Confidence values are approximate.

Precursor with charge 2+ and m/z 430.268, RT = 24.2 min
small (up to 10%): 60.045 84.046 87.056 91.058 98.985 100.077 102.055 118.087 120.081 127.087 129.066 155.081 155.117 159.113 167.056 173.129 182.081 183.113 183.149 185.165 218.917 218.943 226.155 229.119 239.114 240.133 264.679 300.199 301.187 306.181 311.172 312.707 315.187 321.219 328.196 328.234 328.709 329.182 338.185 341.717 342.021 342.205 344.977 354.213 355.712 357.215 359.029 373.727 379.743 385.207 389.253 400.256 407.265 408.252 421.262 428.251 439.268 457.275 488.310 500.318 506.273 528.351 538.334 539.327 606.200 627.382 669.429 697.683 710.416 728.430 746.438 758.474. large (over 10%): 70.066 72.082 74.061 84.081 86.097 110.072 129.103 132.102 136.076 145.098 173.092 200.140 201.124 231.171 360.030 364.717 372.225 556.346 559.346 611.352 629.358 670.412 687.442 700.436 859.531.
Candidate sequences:
  TAKAKEVL | 0.99
Mods: none
Theoretical neutral mass: 858.5175 Da
Cleavages seen: 7 of 7
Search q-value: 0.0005
Protein match: Inositol polyphosphate 4-phosphatase type II (INPP4B, O15327)
Protein's organism: Homo sapiens
Neutral mass: 858.521 Da
Order taken from the database: none
Fragment matches:
72.08,immonium V
74.06,a1
84.05,immonium E-H2O
84.08,immonium K-NH3
86.10,immonium L/I
102.06,immonium E
132.10,y1
145.10,a2
155.08,b2-H2O
173.09,b2
200.14,int AK
201.12,int EV-CO
229.12,int EV
231.17,y2
301.19,b3
306.18,b6-H2O++
311.17,int AKE-H2O
315.19,b6++
328.23,int KAK
329.18,int AKE
342.21,y3-H2O
354.21,b4-H2O
355.71,b7-H2O++
357.22,int KEV
364.72,b7++
372.23,b4
379.74,y7++
421.26,precursor-H2O++
428.25,int AKEV
457.28,int KAKE
488.31,y4
500.32,b5
559.35,y5
611.35,b6-H2O
629.36,b6
669.43,y6-H2O
670.41,y6-NH3
687.44,y6
700.44,a7
710.42,b7-H2O
728.43,b7
758.47,y7
859.53,precursor

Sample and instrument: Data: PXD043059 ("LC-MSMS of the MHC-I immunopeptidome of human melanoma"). Species of origin: Homo sapiens. Conditions of this sample: extract: MHC class I immunoprecipitated peptides. The experiment did not involve protease digestion of the sample. Data acquired on orbitrap.